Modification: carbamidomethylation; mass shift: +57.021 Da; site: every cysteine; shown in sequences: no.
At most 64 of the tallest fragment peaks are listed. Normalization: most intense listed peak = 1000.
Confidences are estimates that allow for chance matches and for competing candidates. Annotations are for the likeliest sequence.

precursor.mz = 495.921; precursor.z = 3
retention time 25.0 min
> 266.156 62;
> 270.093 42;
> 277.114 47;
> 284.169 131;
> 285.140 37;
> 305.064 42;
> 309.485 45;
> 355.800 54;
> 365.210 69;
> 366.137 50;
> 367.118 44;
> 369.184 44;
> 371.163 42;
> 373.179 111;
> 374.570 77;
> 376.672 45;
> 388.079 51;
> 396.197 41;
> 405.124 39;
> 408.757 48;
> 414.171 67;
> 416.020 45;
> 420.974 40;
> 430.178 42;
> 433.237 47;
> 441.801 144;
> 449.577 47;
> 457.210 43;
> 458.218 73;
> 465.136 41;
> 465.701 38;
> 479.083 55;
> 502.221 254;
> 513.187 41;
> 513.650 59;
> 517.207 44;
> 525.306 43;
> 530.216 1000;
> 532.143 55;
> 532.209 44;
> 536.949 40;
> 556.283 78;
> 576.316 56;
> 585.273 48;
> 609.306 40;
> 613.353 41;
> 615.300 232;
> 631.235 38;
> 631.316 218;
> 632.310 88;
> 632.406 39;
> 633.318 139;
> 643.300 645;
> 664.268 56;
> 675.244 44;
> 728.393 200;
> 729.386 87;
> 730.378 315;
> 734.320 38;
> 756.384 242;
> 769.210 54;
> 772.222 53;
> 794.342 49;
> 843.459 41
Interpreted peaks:
y2 +HK: 284.17
y5 +AEF: 631.32
y6 +V: 730.38
y7 +I: 843.46
b4: 530.22
b5 +I: 643.30
b6 +I: 756.38
y2-H2O: 266.16
b4-NH3: 513.19
a3: 373.18
a4: 502.22
a5: 615.30
a6: 728.39
internal EF: 277.11
internal EFH: 414.17
Best hit: DREEIIVAEFHK [high, 90%]
Modifications: none
Formula: C66H104N18O21
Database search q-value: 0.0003
Residues whose order the peaks leave open: D1-E4, A8-F10, H11-K12

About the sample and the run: Washed sperm were sonicated in lysis buffer, and protein was quantified by BCA and digested with trypsin. Peptides were separated on a 25 cm C18 column with a nanoElute UHPLC and analysed label-free on a timsTOF Pro in PASEF mode. The sample: organism: Macaca fascicularis; material: sperm. For digestion, trypsin was used. Acquisition instrument: timsTOF Pro.